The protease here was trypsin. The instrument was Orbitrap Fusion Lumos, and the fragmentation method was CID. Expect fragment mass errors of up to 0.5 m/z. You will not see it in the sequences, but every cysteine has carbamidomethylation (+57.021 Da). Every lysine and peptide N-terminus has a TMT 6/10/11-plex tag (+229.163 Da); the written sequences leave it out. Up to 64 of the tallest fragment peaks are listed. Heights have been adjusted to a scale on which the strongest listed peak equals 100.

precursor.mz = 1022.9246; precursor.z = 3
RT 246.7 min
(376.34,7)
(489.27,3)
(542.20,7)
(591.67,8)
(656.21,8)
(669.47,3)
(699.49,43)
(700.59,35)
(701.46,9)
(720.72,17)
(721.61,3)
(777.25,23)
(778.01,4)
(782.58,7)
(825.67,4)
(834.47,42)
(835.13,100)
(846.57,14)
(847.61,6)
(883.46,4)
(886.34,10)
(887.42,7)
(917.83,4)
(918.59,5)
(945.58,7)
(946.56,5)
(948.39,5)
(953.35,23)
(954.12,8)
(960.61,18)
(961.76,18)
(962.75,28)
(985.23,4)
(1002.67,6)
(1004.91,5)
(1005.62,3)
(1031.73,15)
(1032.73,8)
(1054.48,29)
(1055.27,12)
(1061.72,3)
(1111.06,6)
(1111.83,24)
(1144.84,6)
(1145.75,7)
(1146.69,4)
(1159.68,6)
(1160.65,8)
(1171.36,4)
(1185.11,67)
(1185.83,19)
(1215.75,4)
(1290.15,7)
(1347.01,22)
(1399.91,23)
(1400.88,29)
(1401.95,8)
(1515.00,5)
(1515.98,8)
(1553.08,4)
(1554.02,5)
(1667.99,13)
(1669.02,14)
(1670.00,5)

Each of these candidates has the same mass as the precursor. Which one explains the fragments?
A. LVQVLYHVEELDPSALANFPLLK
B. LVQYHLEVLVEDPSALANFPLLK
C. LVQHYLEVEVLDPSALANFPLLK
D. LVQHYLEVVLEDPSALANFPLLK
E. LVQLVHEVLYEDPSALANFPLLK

Answer: A

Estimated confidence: 99%
Ion assignments:
- y1, 376.34
- y2, 489.27
- b8++, 591.67
- b9++, 656.21
- b4, 669.47
- y4, 699.49
- b10++, 720.72
- b11++, 777.25
- b5, 782.58
- b12-H2O++, 825.67
- b12++, 834.47
- y5, 846.57
- y5 isotope, 847.61
- b6, 945.58
- b6 isotope, 946.56
- y6, 960.61
- y7, 1031.73
- y7 isotope, 1032.73
- b17++, 1054.48
- y17++, 1061.72
- b18++, 1111.06
- y8, 1144.84
- b19++, 1185.11
- y9, 1215.75
- y11, 1399.91
- y12, 1515.00
- b12, 1667.99
- b12 isotope, 1669.02